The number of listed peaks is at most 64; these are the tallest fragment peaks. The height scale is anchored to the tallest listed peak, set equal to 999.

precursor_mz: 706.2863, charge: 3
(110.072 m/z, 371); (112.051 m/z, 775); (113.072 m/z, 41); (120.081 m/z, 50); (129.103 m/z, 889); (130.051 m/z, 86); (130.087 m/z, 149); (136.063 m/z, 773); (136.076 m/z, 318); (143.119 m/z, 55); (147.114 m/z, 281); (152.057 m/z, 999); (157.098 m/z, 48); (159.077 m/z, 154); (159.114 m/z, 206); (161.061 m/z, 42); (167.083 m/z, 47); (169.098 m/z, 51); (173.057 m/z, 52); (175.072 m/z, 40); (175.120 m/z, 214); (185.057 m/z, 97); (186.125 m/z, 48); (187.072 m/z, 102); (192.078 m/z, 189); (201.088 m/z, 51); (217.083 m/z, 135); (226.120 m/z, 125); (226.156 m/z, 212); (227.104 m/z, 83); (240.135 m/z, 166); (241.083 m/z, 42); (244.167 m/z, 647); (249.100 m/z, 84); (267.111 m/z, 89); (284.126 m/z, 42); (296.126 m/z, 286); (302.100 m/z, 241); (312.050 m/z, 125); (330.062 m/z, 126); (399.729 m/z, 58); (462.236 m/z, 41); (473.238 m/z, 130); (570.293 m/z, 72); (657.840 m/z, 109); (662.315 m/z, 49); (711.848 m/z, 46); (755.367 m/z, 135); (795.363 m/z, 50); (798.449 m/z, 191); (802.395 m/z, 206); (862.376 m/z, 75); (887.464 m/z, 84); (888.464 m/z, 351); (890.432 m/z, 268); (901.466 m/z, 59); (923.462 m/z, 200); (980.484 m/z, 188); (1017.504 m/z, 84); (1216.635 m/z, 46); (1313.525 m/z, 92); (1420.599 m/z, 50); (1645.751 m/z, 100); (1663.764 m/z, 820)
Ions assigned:
147.114	y1
244.167	y2
802.395	y7
901.466	y8
570.293	y10++
159.077	b2
129.103	y1-H2O
130.087	y1-NH3
226.156	y2-H2O
662.315	y12-H3PO4++
711.848	y13-H3PO4++
240.135	b3-H2O
110.072	Imm-H
Best candidate: ASVGS(ph)DVS(ph)DTHVDEEGKPK (0.75); or AS(ph)VGSDVS(ph)DTHVDEEGKPK (0.10)
The peaks do not settle the modification site.
From protein: Uncharacterized protein (A0A913XAP5)
Protein positions: 846-864
Organism: Exaiptasia diaphana
Measured neutral mass: 2115.837 Da

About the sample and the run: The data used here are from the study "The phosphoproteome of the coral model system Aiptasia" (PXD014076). The origin of the sample is Exaiptasia diaphana. Experimental condition: material: whole anemones; extract: TiO2 phosphopeptide enrichment after high pH fractionation. The protease used was trypsin. Multiply charged fragments may be listed at their singly charged m/z, since the data were charge-deconvoluted.